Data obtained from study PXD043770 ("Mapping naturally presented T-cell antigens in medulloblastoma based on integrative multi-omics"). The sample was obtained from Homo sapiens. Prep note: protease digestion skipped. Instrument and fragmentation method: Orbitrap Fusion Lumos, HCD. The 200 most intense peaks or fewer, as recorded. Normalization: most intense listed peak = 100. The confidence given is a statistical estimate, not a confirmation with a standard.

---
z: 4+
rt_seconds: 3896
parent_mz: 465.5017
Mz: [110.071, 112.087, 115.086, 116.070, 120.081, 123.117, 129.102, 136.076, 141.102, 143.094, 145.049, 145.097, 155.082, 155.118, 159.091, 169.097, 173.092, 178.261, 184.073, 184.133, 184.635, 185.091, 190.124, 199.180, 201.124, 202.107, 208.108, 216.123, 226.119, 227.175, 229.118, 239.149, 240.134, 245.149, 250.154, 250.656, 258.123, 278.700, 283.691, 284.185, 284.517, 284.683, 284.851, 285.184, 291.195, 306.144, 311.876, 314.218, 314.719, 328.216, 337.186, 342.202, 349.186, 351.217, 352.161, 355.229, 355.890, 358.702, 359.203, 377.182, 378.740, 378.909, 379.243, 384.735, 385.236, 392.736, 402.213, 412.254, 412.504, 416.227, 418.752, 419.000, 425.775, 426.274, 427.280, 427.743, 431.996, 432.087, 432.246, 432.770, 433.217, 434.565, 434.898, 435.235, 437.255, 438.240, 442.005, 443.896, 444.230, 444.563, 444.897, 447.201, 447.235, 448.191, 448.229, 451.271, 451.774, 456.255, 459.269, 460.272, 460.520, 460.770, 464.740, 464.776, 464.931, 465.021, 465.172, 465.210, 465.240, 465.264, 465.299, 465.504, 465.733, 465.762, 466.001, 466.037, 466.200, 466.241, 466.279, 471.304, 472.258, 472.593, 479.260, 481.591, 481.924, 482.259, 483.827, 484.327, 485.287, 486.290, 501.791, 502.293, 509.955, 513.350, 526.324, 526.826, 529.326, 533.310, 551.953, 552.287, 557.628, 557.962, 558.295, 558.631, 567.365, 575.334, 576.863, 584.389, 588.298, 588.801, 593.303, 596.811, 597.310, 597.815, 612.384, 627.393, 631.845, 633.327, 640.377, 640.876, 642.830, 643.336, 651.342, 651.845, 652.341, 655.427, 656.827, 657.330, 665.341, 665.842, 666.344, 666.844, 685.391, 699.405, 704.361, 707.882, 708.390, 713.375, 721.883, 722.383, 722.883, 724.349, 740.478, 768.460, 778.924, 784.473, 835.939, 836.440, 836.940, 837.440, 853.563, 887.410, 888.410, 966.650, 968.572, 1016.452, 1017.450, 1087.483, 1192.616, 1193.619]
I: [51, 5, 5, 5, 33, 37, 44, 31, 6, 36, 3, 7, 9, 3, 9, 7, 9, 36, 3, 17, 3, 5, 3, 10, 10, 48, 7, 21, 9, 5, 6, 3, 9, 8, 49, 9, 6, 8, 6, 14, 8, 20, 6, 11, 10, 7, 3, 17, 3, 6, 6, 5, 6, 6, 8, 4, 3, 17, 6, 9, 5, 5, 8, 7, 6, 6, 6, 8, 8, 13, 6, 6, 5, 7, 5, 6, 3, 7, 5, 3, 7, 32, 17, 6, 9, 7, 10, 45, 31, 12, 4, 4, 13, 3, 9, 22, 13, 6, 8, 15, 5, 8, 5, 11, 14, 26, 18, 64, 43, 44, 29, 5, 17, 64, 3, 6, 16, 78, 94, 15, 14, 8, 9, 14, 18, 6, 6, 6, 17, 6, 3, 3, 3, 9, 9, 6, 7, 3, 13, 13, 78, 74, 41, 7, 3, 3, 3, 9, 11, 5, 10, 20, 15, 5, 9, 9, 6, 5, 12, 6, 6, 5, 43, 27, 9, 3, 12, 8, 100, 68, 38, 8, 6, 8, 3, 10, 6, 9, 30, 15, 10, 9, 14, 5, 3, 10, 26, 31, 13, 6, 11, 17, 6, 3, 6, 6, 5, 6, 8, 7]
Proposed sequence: VRSKIAEYMNHLIDIG, 0.99
Mods: none
Theoretical neutral mass: 1857.9771 Da
Mass error: +0.3 ppm
Explained intensity: 35%
Backbone bonds with an ion: 8 of 15
Neutral mass: 1857.978 Da
Order not fixed by the main ion series: V1-K4, Y8-N10, I13-D14, I15-G16
Explained peaks: 110.071 is imm. H | 112.087 is imm. R-NH3 | 120.081 is b2-NH3^2 | 136.076 is imm. Y | 239.149 is b2-NH3 | 283.691 is b5-H2O^2 | 284.185 is b5-NH3^2 | 328.216 is b6^2 | 342.202 is internal LID | 392.736 is b7^2 | 443.896 is b11^3 | 444.230 is b11^3 isotope | 444.563 is b11^3 2nd isotope | 444.897 is b11^3 3rd isotope | 465.504 is parent^4 | 471.304 is b4 | 479.260 is internal HLID | 481.591 is b12^3 | 481.924 is b12^3 isotope | 482.259 is b12^3 2nd isotope | 557.628 is b14^3 | 557.962 is b14^3 isotope | 558.295 is b14^3 2nd isotope | 558.631 is b14^3 3rd isotope | 567.365 is b5-NH3 | 584.389 is b5 | 588.298 is b10-NH3^2 | 588.801 is b10-NH3^2 isotope | 596.811 is b10^2 | 597.310 is b10^2 isotope | 597.815 is b10^2 2nd isotope | 655.427 is b6 | 656.827 is b11-NH3^2 | 657.330 is b11-NH3^2 isotope | 665.341 is b11^2 | 665.842 is b11^2 isotope | 666.344 is b11^2 2nd isotope | 666.844 is b11^2 3rd isotope | 713.375 is b12-NH3^2 | 721.883 is b12^2 | 722.383 is b12^2 isotope | 722.883 is b12^2 2nd isotope | 784.473 is b7 | 835.939 is b14^2 | 836.440 is b14^2 isotope | 836.940 is b14^2 2nd isotope | 837.440 is b14^2 3rd isotope | 1192.616 is b10 | 1193.619 is b10 isotope